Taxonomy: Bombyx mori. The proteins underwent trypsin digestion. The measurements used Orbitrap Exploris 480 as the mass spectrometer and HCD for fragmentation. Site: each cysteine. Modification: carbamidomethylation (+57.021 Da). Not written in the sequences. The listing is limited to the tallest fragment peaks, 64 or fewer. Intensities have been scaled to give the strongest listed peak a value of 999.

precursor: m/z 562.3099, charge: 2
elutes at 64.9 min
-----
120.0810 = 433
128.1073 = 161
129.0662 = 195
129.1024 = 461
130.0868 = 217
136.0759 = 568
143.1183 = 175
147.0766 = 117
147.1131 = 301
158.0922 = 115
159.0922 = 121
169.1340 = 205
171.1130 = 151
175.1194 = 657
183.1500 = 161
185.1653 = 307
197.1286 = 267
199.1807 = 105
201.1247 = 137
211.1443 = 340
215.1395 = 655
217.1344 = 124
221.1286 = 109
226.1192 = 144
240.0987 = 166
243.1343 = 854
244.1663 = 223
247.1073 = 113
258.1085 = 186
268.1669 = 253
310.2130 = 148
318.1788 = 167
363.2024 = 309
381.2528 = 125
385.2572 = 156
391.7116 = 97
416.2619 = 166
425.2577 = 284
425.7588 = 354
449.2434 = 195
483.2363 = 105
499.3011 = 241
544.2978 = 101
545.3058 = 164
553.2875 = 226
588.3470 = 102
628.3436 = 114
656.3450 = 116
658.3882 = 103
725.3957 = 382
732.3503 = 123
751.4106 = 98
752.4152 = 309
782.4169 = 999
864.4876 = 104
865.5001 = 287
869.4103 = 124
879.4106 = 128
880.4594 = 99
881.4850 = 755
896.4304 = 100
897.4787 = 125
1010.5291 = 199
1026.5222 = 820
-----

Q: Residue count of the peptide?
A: Length: 10 residues.

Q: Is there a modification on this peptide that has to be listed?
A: No modification to report.

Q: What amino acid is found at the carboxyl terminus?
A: Arginine, written R.

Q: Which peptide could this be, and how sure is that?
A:
1. IEVGPENPLR | confident, 99%

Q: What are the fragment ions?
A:
782.4169,y7
243.1343,b2
881.4850,y8
175.1194,y1
215.1395,a2
725.3957,y6
363.2024,y6^2+
499.3011,y4
1010.5291,y9
385.2572,y3
158.0922,y1-NH3
628.3436,y5
391.7116,y7^2+

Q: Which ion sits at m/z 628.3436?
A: What appears at m/z 628.3436 is y5, namely the last 5 residues (ENPLR), charge 1+.

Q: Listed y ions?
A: y1, y3, y4, y5, y6, y7, y8 and y9.